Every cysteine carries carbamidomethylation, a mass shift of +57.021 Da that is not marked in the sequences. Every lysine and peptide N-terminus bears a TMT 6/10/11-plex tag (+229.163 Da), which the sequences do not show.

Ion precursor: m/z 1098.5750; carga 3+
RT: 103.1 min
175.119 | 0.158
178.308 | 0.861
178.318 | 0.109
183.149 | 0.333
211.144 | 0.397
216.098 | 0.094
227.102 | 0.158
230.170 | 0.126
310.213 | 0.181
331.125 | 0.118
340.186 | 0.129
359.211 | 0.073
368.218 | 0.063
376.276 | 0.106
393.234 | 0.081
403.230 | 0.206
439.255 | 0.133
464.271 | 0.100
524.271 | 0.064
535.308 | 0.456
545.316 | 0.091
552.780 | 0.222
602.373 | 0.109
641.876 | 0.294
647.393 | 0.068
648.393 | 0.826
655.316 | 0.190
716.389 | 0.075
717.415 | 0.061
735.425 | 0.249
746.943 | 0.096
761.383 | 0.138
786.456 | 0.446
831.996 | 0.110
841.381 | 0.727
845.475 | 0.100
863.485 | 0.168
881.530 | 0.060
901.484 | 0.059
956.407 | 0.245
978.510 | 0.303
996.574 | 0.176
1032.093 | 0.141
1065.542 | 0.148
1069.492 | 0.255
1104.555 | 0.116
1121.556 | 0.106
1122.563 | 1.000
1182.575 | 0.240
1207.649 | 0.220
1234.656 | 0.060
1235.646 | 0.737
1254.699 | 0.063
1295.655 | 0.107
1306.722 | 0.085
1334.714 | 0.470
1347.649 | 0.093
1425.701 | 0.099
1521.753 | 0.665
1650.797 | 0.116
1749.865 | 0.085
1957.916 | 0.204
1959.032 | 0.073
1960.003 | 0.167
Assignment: YAAISQDSGLVPIVEPEILLDGEHDIDR, probability 99%
Error: +0.1 ppm
Observed mass: 3292.703 Da
Stretches of unproven order: P12-I13, P16-E17, G22-E23, H24-D25, I26-D27
Explained peaks: 175.12 y1+ | 183.15 int(PI-CO) | 211.14 int(PI) | 216.10 int(SQ) | 227.10 int(EP) | 230.17 whole tag | 310.21 int(LVP) | 331.13 int(SQD) | 340.19 int(PEI) | 393.23 b1+ | 403.23 y3+ | 439.26 int(PIVE) | 464.27 b2+ | 535.31 b3+ | 648.39 b4+ | 655.32 y5+ | 717.42 b5-H2O+ | 735.43 b5+ | 761.38 y13++ | 841.38 y7+ | 845.48 b6-H2O+ | 863.49 b6+ | 956.41 y8+ | 978.51 b7+ | 1065.54 b8+ | 1069.49 y9+ | 1104.56 b9-H2O+ | 1122.56 b9+ | 1182.58 y10+ | 1207.65 a10+ | 1235.65 b10+ | 1295.66 y11+ | 1306.72 a11+ | 1334.71 b11+ | 1521.75 y13+ | 1650.80 y14+ | 1749.87 y15+ | 1960.00 y17+
Another precursor seems to contribute: SVEPAPKDPILGVTEAFLADPSPEK (3+, m/z 1098.96): 376.28 y1+ | 545.32 b3+ | 602.37 y3+ | 786.46 y5+ | 901.48 y6+

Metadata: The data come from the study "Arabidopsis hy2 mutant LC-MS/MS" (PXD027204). The sample comes from Arabidopsis thaliana. The sample was digested using trypsin. The instrument was Orbitrap Fusion Lumos, and the fragmentation method was HCD.